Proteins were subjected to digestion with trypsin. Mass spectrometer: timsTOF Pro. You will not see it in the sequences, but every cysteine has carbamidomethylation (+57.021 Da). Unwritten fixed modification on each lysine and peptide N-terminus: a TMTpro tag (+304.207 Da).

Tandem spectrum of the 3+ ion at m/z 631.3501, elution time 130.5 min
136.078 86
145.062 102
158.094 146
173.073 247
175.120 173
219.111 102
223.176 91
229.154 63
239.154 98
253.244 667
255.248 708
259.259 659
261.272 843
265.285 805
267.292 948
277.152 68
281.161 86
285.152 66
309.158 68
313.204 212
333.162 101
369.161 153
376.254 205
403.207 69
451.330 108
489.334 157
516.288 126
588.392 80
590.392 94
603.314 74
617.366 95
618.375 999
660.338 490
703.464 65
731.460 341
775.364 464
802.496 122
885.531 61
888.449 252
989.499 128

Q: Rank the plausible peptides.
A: AIELATTLDGSLNNR - almost certain

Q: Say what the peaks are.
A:
  158.094 y1-NH3
  175.120 y1
  376.254 b1
  403.207 y3
  489.334 b2
  516.288 y4
  603.314 y5
  618.375 b3
  660.338 y6
  703.464 a4
  731.460 b4
  775.364 y7
  802.496 b5
  885.531 b6-H2O
  888.449 y8
  989.499 y9